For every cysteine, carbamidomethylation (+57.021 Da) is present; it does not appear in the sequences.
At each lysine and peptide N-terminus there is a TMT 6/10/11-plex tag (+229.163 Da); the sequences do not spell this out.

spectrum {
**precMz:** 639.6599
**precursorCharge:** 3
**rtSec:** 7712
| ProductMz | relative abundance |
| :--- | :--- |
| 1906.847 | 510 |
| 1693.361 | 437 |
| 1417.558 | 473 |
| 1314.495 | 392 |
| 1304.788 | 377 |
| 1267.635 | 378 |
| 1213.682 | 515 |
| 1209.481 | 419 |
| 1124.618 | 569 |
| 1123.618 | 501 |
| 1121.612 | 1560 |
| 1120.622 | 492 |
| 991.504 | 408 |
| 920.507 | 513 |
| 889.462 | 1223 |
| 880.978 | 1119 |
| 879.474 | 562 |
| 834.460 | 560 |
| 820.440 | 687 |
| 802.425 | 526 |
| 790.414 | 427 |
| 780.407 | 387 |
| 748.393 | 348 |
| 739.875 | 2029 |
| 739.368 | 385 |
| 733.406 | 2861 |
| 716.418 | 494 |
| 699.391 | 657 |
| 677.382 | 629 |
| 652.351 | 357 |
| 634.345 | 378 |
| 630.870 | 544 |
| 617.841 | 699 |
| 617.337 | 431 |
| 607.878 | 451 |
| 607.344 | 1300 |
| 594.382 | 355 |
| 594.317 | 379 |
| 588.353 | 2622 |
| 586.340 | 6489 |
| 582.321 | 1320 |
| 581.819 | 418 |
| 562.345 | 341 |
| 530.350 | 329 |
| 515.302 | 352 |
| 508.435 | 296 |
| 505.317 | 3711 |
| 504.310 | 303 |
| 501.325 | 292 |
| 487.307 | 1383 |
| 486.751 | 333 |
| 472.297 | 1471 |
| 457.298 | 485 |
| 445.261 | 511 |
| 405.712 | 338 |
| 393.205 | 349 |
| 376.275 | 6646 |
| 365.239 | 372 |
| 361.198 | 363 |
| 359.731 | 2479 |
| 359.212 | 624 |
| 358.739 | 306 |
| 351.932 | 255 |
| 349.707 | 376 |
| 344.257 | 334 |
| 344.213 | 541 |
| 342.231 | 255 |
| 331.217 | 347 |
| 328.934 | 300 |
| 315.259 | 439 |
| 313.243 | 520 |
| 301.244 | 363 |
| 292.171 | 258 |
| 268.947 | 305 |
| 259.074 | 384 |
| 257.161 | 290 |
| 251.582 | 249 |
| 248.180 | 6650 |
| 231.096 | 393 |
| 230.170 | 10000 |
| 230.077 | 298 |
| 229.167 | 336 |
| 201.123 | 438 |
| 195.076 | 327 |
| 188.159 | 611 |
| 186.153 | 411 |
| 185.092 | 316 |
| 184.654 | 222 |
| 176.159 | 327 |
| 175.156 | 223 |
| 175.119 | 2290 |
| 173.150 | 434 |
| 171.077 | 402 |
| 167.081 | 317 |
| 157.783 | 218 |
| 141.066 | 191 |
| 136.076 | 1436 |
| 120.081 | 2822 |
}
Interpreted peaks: Imm-F = 120.081, tag ion = 230.170, a1 = 331.217, b1 = 359.212, y1 = 376.275, b2 = 472.297, y2-H2O = 487.307, y2 = 505.317, b3 = 586.340, y3-CH4SO = 588.353, y3-H2O = 634.345, y3 = 652.351, b4 = 733.406, y4 = 780.407, b5-H2O = 802.425, b5 = 820.440, b6-H2O = 889.462, y9-CH4SO = 1267.635
Best hit: ELNFSSTEQM(+15.99)EK
Probability: 99%
Formula: C76[13C]8H135N17[15N]2O29S
Calculated mass: 1915.9603 Da
Precursor mass error: -1.3 ppm
Bonds covered: 9 of 11
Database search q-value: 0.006
Source protein: Retinal rod rhodopsin-sensitive cGMP 3',5'-cyclic phosphodiesterase subunit delta (PDE6D, O43924)
Residues: 62-73
Species: Homo sapiens

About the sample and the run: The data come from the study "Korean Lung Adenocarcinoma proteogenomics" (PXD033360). This one is from Homo sapiens. Experimental condition: material: lung tissue; clinical group: never-smoker lung adenocarcinoma without EGFR or ALK alteration; extract: tryptic peptides, high-pH reversed-phase fraction, global proteome; fraction: 8. Protein cleavage by trypsin. Mass spectrometer Q Exactive, fragmentation HCD.